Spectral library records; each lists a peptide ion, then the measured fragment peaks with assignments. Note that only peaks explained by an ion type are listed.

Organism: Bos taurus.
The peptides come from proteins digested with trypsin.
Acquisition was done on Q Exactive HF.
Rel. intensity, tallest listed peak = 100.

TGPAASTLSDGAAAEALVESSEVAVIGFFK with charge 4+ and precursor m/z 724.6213
199.071 13 int ES-H2O
201.087 31 int AE
201.122 15 int LS
213.160 14 int LV
217.083 11 int ES
229.118 20 int VE
256.129 7 b3
260.088 8 int SDG
272.125 31 int AAE
294.181 39 y2
314.172 9 int EAL
316.149 8 int LSD
327.164 14 b4
343.160 7 int AAAE
380.195 16 b5-H2O
385.208 7 int AEAL
398.204 32 b5
413.238 10 int EALV
441.251 22 y3
467.223 8 b6-H2O
485.236 10 b6
498.271 90 y4
568.273 14 b7-H2O
586.282 37 b7
611.357 80 y5
681.355 20 b8-H2O
699.363 22 b8
710.424 70 y6
781.460 100 y7
880.530 55 y8
901.425 7 b10
940.436 12 b11-H2O
958.446 30 b11
1009.572 22 y9
1011.462 18 b12-H2O
1029.483 38 b12
1082.509 13 b13-H2O
1096.602 25 y10
1100.527 29 b13
1153.545 7 b14-H2O
1171.563 13 b14
1183.641 46 y11
1294.670 8 y12-H2O
1312.682 47 y12
1371.645 15 b16
1411.738 15 y13
Probability correct: 99%

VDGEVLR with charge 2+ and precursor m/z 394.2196
72.081 100 imm. V
86.097 19 imm. L/I
88.040 1 imm. D
102.055 2 imm. E
112.087 1 imm. R-NH3
175.119 9 y1
187.072 1 int GE
187.108 15 a2
215.102 14 b2
271.178 2 y2-NH3
272.125 1 b3
286.138 2 int GEV
288.205 4 y2
302.099 1 int DGE
370.246 1 y3-NH3
383.155 1 b4-H2O
387.271 9 y3
516.315 2 y4
573.334 32 y5
670.349 4 y6-H2O
688.361 22 y6
Probability correct: 99%

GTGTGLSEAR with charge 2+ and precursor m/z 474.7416
74.060 17 imm. T
84.045 8 imm. E-H2O
86.097 71 imm. L/I
102.055 6 imm. E
131.082 68 a2
141.065 16 b2-H2O
143.117 7 int GL-CO
158.092 7 y1-NH3
159.076 65 b2
171.112 10 int GL
175.119 50 y1
198.088 32 b3-H2O
216.097 13 b3
246.156 38 y2
288.159 4 y5^2+
299.134 7 b4-H2O
307.666 5 y6-H2O^2+
317.143 8 b4
329.181 5 int GTGL
356.154 8 b5-H2O
367.198 4 y7^2+
375.197 12 y3
386.701 39 y8-H2O^2+
437.222 7 y9-H2O^2+
444.222 7 y4-H2O
462.230 100 y4
465.738 19 precursor-H2O^2+
469.239 7 b6-H2O
575.314 30 y5
614.326 6 y6-H2O
632.334 81 y6
733.381 15 y7
772.389 9 y8-H2O
790.406 35 y8
Probability correct: 99%

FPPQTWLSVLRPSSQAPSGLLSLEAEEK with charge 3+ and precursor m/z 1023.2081
217.133 51 a2
245.128 26 b2
258.144 6 y2-H2O
276.154 5 y2
323.170 5 int PPQ
470.229 9 b4
476.231 5 y4
605.270 8 y5
723.373 7 int PPQTWL
805.380 9 y7
870.428 6 b7
918.469 6 y8
949.989 7 y18^2+
1010.520 12 b19-NH3^2+
1017.526 8 precursor-NH3^3+
1056.554 9 b9
1099.573 22 y21^2+
1123.572 9 b21-NH3^2+
1223.636 9 b23-NH3^2+
1249.157 16 y23^2+
1272.655 20 y12
1299.678 24 y24^2+
1363.705 7 y25^2+
1403.233 7 y26-H2O^2+
1412.239 100 y26^2+
1742.867 12 y17
Probability correct: 99%